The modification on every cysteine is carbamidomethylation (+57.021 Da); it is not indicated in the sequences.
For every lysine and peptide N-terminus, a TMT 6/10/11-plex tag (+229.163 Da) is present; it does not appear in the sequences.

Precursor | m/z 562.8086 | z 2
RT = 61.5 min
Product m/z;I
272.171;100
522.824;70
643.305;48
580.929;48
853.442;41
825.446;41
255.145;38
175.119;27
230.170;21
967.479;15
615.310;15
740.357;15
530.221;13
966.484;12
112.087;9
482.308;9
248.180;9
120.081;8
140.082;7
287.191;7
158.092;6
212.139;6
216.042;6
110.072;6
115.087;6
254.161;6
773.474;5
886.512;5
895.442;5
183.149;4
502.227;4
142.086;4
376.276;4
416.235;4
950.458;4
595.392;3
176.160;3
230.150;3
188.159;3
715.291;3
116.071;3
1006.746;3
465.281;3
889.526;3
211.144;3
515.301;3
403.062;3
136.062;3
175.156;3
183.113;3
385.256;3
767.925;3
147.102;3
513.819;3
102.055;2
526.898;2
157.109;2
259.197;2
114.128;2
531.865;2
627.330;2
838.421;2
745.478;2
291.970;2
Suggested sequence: GY(ph)LPLPR [99%]
Modified residues: phosphorylation on Y2
Chemical formula: C47[13C]4H83N11[15N]O14P
Monoisotopic mass: 1123.5994 Da
Matched intensity: 61%
Backbone bonds with an ion: 6 of 6
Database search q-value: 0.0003
Observed mass: 1123.603 Da
Interpreted peaks: 112.09 -> Imm-R-NH3, 157.11 -> y(1)-H2O, 158.09 -> y(1)-NH3, 175.12 -> y(1), 183.15 -> int(LP-CO), 211.14 -> int(LP), 216.04 -> Imm-Y(ph), 230.17 -> tag ion, 254.16 -> y(2)-H2O, 255.15 -> y(2)-NH3, 259.20 -> a(1), 272.17 -> y(2), 287.19 -> b(1), 385.26 -> y(3), 465.28 -> y(4)-NH3, 482.31 -> y(4), 502.23 -> a(2), 513.82 -> precursor-H3PO4++, 530.22 -> b(2), 595.39 -> y(5), 615.31 -> a(3), 643.31 -> b(3), 740.36 -> b(4), 825.45 -> a(5), 838.42 -> y(6), 853.44 -> b(5)

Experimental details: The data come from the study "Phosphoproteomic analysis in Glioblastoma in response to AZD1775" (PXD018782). Derived from Homo sapiens. Experimental condition: strain: patient-derived xenograft line GBM84; material: glioblastoma xenograft tumour tissue; health: glioblastoma; method: TMT6plex labelling. The digestion used trypsin. Fragmentation was carried out by HCD.